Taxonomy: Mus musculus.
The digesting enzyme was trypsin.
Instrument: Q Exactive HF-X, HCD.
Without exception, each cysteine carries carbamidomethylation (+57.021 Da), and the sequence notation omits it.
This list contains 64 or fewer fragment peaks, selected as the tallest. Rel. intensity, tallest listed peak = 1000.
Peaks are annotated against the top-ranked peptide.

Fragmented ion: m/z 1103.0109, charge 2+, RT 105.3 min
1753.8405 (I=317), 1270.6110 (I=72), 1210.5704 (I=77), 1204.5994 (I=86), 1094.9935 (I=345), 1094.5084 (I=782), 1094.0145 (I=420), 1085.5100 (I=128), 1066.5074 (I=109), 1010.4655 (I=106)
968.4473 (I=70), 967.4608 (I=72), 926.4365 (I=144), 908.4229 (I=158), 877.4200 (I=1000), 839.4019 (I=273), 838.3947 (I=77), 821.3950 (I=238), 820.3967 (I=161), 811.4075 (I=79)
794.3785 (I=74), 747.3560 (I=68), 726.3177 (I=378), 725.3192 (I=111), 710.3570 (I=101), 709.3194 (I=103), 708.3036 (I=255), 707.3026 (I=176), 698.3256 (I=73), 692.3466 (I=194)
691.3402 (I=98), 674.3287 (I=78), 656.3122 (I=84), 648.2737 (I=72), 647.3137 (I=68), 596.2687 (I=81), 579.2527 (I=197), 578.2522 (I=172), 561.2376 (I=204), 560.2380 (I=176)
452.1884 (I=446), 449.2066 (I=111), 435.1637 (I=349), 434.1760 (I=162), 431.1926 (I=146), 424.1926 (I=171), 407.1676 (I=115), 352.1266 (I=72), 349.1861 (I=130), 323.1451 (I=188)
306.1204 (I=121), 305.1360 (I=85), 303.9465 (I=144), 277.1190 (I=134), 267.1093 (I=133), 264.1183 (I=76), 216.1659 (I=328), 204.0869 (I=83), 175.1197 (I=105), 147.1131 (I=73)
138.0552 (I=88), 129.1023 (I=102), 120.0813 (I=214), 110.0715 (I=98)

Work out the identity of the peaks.
ion	m/z
y1	175.1197
y3	349.1861
y6	707.3026
y7	820.3967
y8	967.4608
y10	1210.5704
y11++	656.3122
y15	1753.8405
y15++	877.4200
y17++	1010.4655
b3	323.1451
b4	452.1884
b7	747.3560
y11-H2O++	647.3137
b3-H2O	305.1360
b3-NH3	306.1204
b4-H2O	434.1760
b4-NH3	435.1637
a4	424.1926
precursor-H2O++	1094.0145
precursor-NH3++	1094.5084
int HE	267.1093
imm. H	110.0715
imm. F	120.0813

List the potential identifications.
QGHEPPTFTGWFLGWDSSR
Probability correct: 99%

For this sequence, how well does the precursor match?
The expected m/z is 1103.0111, making the error -0.1 ppm.

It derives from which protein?
Scinderin (Scin, Q60604), residues 696 to 714.